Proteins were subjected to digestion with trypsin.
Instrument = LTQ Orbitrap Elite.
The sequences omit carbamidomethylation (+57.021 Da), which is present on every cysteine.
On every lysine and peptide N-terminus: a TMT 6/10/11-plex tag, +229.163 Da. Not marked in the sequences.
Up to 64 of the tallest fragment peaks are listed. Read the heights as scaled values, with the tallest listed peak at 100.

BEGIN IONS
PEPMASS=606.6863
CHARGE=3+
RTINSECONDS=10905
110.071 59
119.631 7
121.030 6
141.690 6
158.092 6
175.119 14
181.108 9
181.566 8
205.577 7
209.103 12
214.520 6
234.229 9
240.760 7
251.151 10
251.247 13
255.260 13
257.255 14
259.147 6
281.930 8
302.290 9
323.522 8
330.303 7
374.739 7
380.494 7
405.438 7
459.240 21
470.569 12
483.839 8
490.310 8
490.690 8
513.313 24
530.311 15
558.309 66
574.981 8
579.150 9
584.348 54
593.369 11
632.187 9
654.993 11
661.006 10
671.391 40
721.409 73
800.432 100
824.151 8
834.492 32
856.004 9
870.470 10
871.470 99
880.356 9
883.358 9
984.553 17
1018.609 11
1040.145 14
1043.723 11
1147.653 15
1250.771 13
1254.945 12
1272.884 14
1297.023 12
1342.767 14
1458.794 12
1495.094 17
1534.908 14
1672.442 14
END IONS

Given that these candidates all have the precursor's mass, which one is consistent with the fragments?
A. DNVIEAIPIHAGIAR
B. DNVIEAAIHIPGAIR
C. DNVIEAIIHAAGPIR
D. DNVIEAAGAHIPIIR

C, that is, DNVIEAIIHAAGPIR.

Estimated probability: 99%
Fragment annotation:
110.071 → H immonium
158.092 → y1-NH3
175.119 → y1
181.108 → int(HA-CO)
209.103 → int(HA)
251.151 → int(IH)
459.240 → b2
513.313 → y5
530.311 → a3
558.309 → b3
584.348 → y6
671.391 → b4
721.409 → y7
800.432 → b5
834.492 → y8
871.470 → b6
984.553 → b7
1018.609 → y10
1147.653 → y11